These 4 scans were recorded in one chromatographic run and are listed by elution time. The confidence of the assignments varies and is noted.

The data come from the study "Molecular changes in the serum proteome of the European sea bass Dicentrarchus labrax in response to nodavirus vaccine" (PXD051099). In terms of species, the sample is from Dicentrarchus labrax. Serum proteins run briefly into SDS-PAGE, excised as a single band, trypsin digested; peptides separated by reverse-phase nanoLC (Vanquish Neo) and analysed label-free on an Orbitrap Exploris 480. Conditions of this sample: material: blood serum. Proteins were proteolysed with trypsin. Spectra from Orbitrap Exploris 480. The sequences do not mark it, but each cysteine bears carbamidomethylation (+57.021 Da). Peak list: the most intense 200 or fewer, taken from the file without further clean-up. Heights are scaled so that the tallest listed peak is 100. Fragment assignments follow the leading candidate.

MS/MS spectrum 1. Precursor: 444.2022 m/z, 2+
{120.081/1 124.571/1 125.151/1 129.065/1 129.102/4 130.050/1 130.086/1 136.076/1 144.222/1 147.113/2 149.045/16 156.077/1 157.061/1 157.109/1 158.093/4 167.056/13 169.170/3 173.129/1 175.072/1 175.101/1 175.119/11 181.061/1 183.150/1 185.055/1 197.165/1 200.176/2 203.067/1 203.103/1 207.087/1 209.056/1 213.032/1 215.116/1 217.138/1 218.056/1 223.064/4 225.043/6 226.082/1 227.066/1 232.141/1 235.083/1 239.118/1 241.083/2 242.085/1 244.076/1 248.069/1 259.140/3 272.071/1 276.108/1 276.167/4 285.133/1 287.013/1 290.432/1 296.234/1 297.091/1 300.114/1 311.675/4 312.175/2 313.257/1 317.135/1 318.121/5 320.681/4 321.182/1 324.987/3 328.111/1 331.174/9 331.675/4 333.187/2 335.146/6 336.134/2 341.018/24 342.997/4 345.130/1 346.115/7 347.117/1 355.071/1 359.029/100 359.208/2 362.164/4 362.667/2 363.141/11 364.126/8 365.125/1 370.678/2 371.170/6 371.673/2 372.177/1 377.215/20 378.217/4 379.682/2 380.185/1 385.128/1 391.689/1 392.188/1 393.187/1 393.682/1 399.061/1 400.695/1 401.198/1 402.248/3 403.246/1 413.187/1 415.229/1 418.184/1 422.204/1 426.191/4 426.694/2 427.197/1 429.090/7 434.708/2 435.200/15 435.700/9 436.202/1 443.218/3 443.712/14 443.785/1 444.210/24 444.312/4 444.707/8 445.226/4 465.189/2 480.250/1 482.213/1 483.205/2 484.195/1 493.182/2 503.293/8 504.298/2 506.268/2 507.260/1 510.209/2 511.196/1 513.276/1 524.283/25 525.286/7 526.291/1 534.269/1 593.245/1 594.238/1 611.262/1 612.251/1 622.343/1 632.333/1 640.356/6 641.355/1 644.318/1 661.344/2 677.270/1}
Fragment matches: 175.119 y1 +R; 276.167 y2 +T; 377.215 y3 +T; 524.283 y4 +F; 661.344 y5 +H; 331.174 y5++; 379.682 y6++ +N[-17.0265]; 227.066 b2 +EN[-17.0265]; 364.126 b3 +H; 511.196 b4 +F; 157.109 y1-H2O; 158.093 y1-NH3; 259.140 y2-NH3; 359.208 y3-H2O; 506.268 y4-H2O; 507.260 y4-NH3; 644.318 y5-NH3; 370.678 y6-H2O++; 371.170 y6-NH3++; 209.056 b2-H2O; 346.115 b3-H2O; 493.182 b4-H2O; 336.134 a3; 435.200 precursor-H2O++; 120.081 Imm-F; 331.675 y5++ 13C; 347.117 b3-H2O 13C; 365.125 b3 13C; 371.673 y6-NH3++ 13C; 372.177 y6-NH3++ 13C2; 378.217 y3 13C; 380.185 y6++ 13C; 435.700 precursor-H2O++ 13C; 436.202 precursor-H2O++ 13C2; 525.286 y4 13C; 526.291 y4 13C2
Proposed peptide: EN[-17.0265]HFTTR - 75%; or something unlisted - 25%

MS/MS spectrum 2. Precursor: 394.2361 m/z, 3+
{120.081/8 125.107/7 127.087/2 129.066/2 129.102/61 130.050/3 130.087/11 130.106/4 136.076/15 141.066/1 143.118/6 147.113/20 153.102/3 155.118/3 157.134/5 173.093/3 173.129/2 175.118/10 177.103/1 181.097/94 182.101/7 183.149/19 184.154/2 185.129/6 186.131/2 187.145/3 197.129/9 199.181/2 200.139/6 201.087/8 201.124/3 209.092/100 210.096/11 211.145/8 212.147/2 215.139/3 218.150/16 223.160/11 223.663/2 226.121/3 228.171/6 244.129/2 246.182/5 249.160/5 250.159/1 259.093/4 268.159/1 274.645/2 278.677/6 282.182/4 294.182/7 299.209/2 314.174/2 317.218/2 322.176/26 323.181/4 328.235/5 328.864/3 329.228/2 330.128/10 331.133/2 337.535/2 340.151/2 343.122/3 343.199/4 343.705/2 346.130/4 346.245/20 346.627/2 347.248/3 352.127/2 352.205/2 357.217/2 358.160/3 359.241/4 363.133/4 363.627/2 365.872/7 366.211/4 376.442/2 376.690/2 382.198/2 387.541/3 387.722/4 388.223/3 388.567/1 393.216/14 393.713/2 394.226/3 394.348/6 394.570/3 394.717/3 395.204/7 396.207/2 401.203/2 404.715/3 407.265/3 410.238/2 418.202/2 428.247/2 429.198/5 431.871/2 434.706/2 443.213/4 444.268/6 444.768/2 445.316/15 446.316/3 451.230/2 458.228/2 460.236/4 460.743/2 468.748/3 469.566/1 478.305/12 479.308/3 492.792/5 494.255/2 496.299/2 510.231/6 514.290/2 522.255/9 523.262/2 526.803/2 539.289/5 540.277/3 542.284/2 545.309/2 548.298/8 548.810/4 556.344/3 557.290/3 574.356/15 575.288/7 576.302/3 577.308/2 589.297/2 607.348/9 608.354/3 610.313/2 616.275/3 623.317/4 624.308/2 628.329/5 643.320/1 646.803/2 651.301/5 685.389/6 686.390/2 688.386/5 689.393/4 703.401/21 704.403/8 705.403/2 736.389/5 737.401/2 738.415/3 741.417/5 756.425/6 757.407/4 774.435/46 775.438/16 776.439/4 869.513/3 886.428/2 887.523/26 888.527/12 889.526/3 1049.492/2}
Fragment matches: 147.113 y1 +K; 218.150 y2 +A; 346.245 y3 +K; 445.316 y4 +V; 223.160 y4++; 574.356 y5 +E; 703.401 y6 +E; 352.205 y6++; 774.435 y7 +A; 387.722 y7++; 887.523 y8 +L; 444.268 y8++; 492.792 y9++ +P; 328.864 y9+++; 197.129 b2 +IT[-18.0106]; 294.182 b3 +P; 407.265 b4 +L; 478.305 b5 +A; 607.348 b6 +E; 736.389 b7 +E; 129.102 y1-H2O; 130.087 y1-NH3; 200.139 y2-H2O; 201.124 y2-NH3; 328.235 y3-H2O; 556.344 y5-H2O; 278.677 y5-H2O++; 685.389 y6-H2O; 343.199 y6-H2O++; 756.425 y7-H2O; 757.407 y7-NH3; 869.513 y8-H2O; 388.567 precursor-NH3+++; 282.182 int. PLA; 299.209 int. VKA; 314.174 int. LAE; 330.128 int. AEE; 340.151 int. EEV-H2O; 358.160 int. EEV; 429.198 int. AEEV; 443.213 int. LAEE; 130.106 y1-H2O 13C; 223.663 y4++ 13C; 331.133 int. AEE 13C; 347.248 y3 13C; 388.223 y7++ 13C; 444.768 y8++ 13C; 446.316 y4 13C; 479.308 b5 13C; 608.354 b6 13C; 686.390 y6-H2O 13C; 704.403 y6 13C; 705.403 y6 13C2; 775.438 y7 13C; 776.439 y7 13C2; 888.527 y8 13C; 889.526 y8 13C2
Proposed peptide: IT[-18.0106]PLAEEVKAK - 90%
Bond coverage: 9 of 10

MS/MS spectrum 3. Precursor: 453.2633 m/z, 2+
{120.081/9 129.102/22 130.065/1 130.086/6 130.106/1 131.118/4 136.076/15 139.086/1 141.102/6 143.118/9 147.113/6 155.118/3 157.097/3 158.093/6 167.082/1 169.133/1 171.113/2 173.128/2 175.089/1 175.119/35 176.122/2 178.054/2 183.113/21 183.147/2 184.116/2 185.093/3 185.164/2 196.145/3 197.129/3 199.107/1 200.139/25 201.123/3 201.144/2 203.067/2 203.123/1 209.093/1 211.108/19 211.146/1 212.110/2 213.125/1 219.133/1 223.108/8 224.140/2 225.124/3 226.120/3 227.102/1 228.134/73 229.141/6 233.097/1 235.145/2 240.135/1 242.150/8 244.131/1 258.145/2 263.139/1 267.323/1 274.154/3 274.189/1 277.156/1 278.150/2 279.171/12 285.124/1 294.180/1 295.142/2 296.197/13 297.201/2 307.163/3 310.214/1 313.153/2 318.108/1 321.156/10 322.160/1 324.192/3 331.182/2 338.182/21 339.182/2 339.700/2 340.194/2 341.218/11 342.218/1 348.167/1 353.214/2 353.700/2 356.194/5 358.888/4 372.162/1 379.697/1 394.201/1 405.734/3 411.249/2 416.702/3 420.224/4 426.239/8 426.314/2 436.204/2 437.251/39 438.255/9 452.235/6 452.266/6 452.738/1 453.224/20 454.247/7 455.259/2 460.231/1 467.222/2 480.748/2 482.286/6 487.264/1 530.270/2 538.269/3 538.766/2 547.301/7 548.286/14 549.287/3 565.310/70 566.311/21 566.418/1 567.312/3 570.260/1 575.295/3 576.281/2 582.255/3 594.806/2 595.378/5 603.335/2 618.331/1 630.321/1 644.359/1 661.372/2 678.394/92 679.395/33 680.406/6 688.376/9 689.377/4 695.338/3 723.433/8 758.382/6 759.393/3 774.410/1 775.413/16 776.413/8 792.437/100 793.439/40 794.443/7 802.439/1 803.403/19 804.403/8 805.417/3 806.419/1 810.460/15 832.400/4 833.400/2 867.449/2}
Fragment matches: 175.119 y1 +R; 338.182 y2 +Y; 437.251 y3 +V; 565.310 y4 +Q; 678.394 y5 +I; 339.700 y5++; 792.437 y6 +N; 228.134 b2 +IN; 341.218 b3 +I; 158.093 y1-NH3; 321.156 y2-NH3; 420.224 y3-NH3; 547.301 y4-H2O; 548.286 y4-NH3; 661.372 y5-NH3; 775.413 y6-NH3; 211.108 b2-NH3; 324.192 b3-NH3; 200.139 a2; 235.145 int. VY-CO; 242.150 int. IQ; 263.139 int. VY; 356.194 int. NIQ; 455.259 int. NIQV; 136.076 Imm-Y; 176.122 y1 13C; 201.144 a2 13C; 212.110 b2-NH3 13C; 322.160 y2-NH3 13C; 339.182 y2 13C; 342.218 b3 13C; 438.255 y3 13C; 549.287 y4-NH3 13C; 566.311 y4 13C; 567.312 y4 13C2; 679.395 y5 13C; 776.413 y6-NH3 13C; 793.439 y6 13C; 794.443 y6 13C2
Proposed peptide: INIQVYR - 99%
Bond coverage: 6 of 6 | Termini: one end was not made by the enzyme

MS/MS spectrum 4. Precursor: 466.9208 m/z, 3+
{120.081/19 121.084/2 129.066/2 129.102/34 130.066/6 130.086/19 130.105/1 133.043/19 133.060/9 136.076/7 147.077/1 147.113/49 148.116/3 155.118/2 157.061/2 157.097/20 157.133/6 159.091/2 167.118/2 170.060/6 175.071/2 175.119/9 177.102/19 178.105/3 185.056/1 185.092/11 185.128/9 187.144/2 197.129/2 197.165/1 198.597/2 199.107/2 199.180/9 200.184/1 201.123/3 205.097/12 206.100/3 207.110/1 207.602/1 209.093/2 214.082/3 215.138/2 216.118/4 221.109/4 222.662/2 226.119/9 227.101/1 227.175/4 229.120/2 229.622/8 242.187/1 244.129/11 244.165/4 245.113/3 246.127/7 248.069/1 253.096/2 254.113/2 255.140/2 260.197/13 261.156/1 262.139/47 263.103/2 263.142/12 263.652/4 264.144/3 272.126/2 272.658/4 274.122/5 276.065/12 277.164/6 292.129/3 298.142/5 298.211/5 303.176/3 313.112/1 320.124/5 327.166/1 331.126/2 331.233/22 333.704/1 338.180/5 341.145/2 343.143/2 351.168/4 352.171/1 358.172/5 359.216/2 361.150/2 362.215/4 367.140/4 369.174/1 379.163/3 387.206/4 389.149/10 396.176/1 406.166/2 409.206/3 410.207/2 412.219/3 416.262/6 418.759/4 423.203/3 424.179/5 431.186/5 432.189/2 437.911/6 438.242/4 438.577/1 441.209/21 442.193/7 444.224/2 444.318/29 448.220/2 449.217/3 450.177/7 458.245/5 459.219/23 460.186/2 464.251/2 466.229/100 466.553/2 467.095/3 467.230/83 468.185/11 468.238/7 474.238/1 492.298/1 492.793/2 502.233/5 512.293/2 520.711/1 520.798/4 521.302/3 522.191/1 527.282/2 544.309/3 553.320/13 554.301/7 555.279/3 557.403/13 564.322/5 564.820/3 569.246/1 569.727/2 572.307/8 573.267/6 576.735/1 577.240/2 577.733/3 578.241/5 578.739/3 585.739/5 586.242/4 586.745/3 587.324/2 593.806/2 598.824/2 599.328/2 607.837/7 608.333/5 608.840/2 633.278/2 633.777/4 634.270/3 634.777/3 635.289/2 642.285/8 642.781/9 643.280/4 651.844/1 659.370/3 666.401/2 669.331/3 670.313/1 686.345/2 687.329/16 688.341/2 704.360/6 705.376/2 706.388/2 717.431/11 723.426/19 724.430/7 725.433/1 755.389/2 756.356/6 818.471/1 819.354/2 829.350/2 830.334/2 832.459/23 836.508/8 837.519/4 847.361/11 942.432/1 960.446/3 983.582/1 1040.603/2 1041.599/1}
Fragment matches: 175.119 y1 +R; 303.176 y2 +Q; 416.262 y3 +L; 553.320 y4 +H; 277.164 y4++; 666.401 y5 +L; 333.704 y5++; 723.426 y6 +G; 362.215 y6++; 836.508 y7 +L; 418.759 y7++; 983.582 y8 +F; 492.298 y8++; 1040.603 y9 +G; 520.798 y9++; 564.322 y10++ +S; 607.837 y11++ +S; 437.911 y12+++ +P; 185.092 b2 +SP; 272.126 b3 +S; 512.293 y9-NH3++; 598.824 y11-H2O++; 254.113 b3-H2O; 341.145 b4-H2O; 157.097 a2; 244.129 a3; 120.081 Imm-F; 121.084 Imm-F 13C; 438.242 y12+++ 13C; 438.577 y12+++ 13C2; 521.302 y9++ 13C; 564.820 y10++ 13C; 599.328 y11-H2O++ 13C; 608.333 y11++ 13C; 608.840 y11++ 13C2; 724.430 y6 13C; 725.433 y6 13C2; 837.519 y7 13C; 1041.599 y9 13C
Proposed peptide: SPSSGFLGLHLQR - 99%
Bond coverage: 12 of 12 | Termini: one end was not made by the enzyme